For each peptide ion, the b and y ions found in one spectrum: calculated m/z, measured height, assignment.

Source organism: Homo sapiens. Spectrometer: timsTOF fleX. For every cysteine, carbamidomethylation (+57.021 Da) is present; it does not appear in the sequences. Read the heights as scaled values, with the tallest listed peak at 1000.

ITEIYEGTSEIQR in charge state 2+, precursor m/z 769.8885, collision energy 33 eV
215.139 461 b(2); 344.182 422 b(3)
416.262 961 y(3); 457.266 1000 b(4)
545.304 716 y(4); 620.329 333 b(5)
632.336 480 y(5); 733.384 461 y(6)
749.372 480 b(6); 790.405 647 y(7)
907.441 461 b(8); 919.448 657 y(8)
994.473 804 b(9); 1082.511 961 y(9)
1195.595 490 y(10); 1236.599 373 b(11)
1324.638 88 y(11); 1425.686 88 y(12)

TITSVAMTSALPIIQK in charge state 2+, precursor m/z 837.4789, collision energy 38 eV
388.255 316 y(3); 403.219 406 b(4)
502.287 58 b(5); 573.324 323 b(6)
598.392 1000 y(5); 704.365 252 b(7)
711.476 284 y(6); 782.513 361 y(7)
805.412 297 b(8); 869.545 568 y(8)
892.444 181 b(9); 963.482 264 b(10)
970.593 497 y(9); 1076.566 135 b(11)
1101.634 264 y(10); 1172.671 665 y(11)
1271.739 348 y(12); 1358.771 252 y(13)
1459.819 206 y(14)

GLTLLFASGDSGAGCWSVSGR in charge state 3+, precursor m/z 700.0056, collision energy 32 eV
232.140 893 y(2); 272.160 964 b(3)
385.245 619 b(4); 418.241 119 y(4)
498.329 155 b(5); 505.273 833 y(5)
691.352 631 y(6); 691.791 821 y(14)++
716.434 345 b(7); 727.310 488 y(15)++
800.844 1000 y(16)++; 851.383 322 y(7)
860.488 762 b(9); 979.441 274 y(9)
1062.547 393 b(11)

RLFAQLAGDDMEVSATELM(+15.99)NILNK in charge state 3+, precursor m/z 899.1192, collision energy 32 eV
261.156 450 y(2); 544.280 620 b(10)++
546.292 420 y(9)++; 601.367 390 y(5)
609.800 650 b(11)++; 625.326 1000 y(11)++
674.322 820 b(12)++; 723.856 240 b(13)++
729.441 630 b(6); 748.402 180 y(6)
767.372 650 b(14)++; 800.478 910 b(7)
802.891 570 b(15)++; 861.486 370 y(7)
917.936 870 b(17)++; 974.478 580 b(18)++
990.529 620 y(8); 1087.553 230 b(10)
1091.577 180 y(9); 1105.017 560 b(20)++
1161.559 480 b(21)++; 1162.614 450 y(10)
1218.101 510 b(22)++; 1218.594 540 b(11)
1446.705 700 b(13); 1533.737 90 b(14)

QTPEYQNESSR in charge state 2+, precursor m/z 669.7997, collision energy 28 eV
349.183 459 y(3); 478.226 1000 y(4)
592.269 624 y(5); 619.272 471 b(5)
720.327 788 y(6); 883.390 482 y(7)
990.416 659 b(8); 1012.433 482 y(8)
1109.486 624 y(9); 1164.480 106 b(10)